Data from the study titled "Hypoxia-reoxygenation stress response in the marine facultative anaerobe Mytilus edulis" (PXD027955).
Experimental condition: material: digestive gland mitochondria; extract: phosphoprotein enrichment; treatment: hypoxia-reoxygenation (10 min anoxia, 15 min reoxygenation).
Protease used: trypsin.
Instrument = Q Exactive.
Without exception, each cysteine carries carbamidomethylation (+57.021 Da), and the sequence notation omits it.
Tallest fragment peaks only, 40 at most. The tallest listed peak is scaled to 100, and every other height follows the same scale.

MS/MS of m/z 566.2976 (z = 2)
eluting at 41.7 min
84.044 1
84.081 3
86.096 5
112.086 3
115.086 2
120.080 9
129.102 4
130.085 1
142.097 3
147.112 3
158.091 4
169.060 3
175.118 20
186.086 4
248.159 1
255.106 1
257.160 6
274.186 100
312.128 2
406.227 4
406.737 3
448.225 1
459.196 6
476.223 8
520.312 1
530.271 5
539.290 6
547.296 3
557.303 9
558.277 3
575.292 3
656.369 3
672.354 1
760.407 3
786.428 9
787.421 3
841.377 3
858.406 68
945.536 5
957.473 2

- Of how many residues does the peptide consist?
  It contains 10 residues.

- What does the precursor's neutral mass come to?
  Computed: 1130.581 Da. Method: (m/z − 1.00728) × 2.

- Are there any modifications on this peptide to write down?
  The answer is no.

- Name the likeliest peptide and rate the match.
  FGDRVPADVR
Match confidence: secure, 99%
Also possible: none close

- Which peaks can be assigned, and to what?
  112.086 is Imm-R-17, 120.080 is Imm-F, 158.091 is y1-17, 175.118 is y1, 257.160 is y2-17, 274.186 is y2, 406.737 is y7^2+, 448.225 is a4, 459.196 is b4-17, 476.223 is b4, 539.290 is y5-18, 547.296 is a5, 557.303 is y5, 575.292 is b5, 656.369 is y6, 841.377 is b8-17, 858.406 is b8, 957.473 is b9